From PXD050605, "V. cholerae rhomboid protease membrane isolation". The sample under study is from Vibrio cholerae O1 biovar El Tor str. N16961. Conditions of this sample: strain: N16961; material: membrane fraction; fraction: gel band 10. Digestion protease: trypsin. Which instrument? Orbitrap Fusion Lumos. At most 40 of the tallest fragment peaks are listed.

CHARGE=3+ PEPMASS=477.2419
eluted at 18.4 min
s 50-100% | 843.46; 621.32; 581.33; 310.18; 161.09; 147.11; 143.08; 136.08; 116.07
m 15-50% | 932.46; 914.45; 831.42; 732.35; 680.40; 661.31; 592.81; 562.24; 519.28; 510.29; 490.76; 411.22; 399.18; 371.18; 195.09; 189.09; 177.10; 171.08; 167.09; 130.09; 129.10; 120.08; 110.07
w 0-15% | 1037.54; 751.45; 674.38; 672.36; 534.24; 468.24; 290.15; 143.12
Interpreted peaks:
* 147.11 = y1 +K
* 310.18 = y2 +Y
* 411.22 = y3 +T
* 510.29 = y4 +V
* 581.33 = y5 +A
* 680.40 = y6 +V
* 843.46 = y7 +Y
* 490.76 = y8^2 +H
* 1037.54 = y9 +G
* 519.28 = y9^2
* 592.81 = y10^2 +F
* 621.32 = y11^2 +G
* 189.09 = b2 +ST
* 129.10 = y1-H2O
* 130.09 = y1-NH3
* 171.08 = b2-H2O
* 161.09 = a2
* 167.09 = int(GH-CO)
* 195.09 = int(GH)
* 399.18 = int(GFGH)
* 110.07 = imm. H
* 120.08 = imm. F
* 136.08 = imm. Y
First choice: STGFGHYVAVTYK (prob. 80%); TSGFGHYVAVTYK (prob. 20%)
The evidence is split between these peptides.